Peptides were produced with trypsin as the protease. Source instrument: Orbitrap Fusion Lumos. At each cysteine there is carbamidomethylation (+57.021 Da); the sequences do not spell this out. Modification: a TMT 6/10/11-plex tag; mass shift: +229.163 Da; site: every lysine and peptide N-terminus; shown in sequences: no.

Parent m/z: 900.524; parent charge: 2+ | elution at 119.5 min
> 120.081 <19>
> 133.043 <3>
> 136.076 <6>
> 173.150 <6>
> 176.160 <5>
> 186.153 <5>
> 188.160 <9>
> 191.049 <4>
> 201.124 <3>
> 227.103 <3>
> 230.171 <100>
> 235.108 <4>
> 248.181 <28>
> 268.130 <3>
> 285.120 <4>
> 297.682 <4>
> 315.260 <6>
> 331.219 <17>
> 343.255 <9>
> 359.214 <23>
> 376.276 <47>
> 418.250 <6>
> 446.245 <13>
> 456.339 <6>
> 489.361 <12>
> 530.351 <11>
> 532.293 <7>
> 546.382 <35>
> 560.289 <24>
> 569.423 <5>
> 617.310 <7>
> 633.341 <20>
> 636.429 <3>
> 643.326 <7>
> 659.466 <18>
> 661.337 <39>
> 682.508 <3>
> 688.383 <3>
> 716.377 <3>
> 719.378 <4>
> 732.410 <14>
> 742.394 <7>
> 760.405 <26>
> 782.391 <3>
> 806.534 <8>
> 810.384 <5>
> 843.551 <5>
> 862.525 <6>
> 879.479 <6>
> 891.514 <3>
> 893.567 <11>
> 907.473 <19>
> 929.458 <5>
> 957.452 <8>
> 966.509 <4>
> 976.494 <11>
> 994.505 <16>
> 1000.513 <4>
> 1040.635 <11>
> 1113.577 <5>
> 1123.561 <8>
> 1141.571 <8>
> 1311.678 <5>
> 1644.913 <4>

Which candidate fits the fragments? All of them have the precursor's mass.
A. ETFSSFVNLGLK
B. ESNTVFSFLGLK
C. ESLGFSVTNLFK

Choice B, ESNTVFSFLGLK. b and y ions matched to peaks: 7 for A, 16 for B and 4 for C.

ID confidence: 0.99
Fragment matches: 120.081 immonium F | 201.124 internal-TV | 230.171 cleaved tag | 235.108 internal-FS | 331.219 a1 | 359.214 b1 | 376.276 y1 | 418.250 a2 | 446.245 b2 | 489.361 y2 | 532.293 a3 | 546.382 y3 | 560.289 b3 | 633.341 a4 | 643.326 b4-H2O | 659.466 y4 | 661.337 b4 | 732.410 a5 | 742.394 b5-H2O | 760.405 b5 | 806.534 y5 | 879.479 a6 | 891.514 precursor-H2O++ | 893.567 y6 | 907.473 b6 | 966.509 a7 | 976.494 b7-H2O | 994.505 b7 | 1040.635 y7 | 1113.577 a8 | 1123.561 b8-H2O | 1141.571 b8 | 1311.678 b10